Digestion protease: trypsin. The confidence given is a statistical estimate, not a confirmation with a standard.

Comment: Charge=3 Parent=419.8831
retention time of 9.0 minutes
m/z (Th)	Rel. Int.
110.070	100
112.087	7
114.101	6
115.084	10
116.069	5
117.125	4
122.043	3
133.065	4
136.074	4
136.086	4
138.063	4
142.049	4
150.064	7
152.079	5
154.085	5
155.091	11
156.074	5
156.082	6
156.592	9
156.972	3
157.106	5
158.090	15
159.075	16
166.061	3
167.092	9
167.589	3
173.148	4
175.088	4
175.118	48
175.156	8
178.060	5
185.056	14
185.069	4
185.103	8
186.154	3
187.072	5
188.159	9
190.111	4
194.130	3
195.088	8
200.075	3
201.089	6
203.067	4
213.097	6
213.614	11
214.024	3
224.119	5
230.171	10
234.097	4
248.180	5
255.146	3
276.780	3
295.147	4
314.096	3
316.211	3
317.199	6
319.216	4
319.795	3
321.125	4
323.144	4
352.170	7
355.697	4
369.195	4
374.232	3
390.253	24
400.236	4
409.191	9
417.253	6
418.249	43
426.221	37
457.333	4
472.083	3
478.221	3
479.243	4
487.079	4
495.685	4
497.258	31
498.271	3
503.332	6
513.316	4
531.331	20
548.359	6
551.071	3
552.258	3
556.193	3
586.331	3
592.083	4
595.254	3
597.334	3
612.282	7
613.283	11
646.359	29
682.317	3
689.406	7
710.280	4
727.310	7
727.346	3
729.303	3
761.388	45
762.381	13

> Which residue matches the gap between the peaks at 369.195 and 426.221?
The gap amounts to 57.026; the matching residue is glycine (G) at residue mass 57.021.

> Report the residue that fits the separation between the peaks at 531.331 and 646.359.
The match is aspartate (D): gap 115.028, residue mass 115.027.

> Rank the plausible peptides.
(+229.16)-STLDDAGGHR, probability 0.99

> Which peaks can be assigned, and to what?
[(110.070, "imm(H)"), (112.087, "imm(R-NH3)"), (156.592, "y(2)++"), (158.090, "y(1)-NH3"), (159.075, "int. DA-CO"), (167.092, "int. GH-CO"), (175.118, "y(1)"), (185.103, "y(3)++"), (187.072, "int. DA"), (195.088, "int. GH"), (213.614, "y(4)++"), (230.171, "tag ion"), (295.147, "y(2)-NH3"), (317.199, "b(1)"), (323.144, "int. AGGH"), (352.170, "y(3)-NH3"), (369.195, "y(3)"), (390.253, "a(2)"), (400.236, "b(2)-H2O"), (409.191, "y(4)-NH3"), (418.249, "b(2)"), (426.221, "y(4)"), (497.258, "y(5)"), (503.332, "a(3)"), (513.316, "b(3)-H2O"), (531.331, "b(3)"), (595.254, "y(6)-NH3"), (612.282, "y(6)"), (646.359, "b(4)"), (710.280, "y(7)-NH3"), (727.310, "y(7)"), (761.388, "b(5)")]

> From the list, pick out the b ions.
b1, b2, b3, b4 and b5.

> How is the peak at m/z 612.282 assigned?
Peak m/z 612.282 -> y(6): the last 6 residues (DAGGHR), charge 1+.

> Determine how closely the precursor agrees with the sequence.
Computed m/z 419.8843, giving -3.0 ppm error.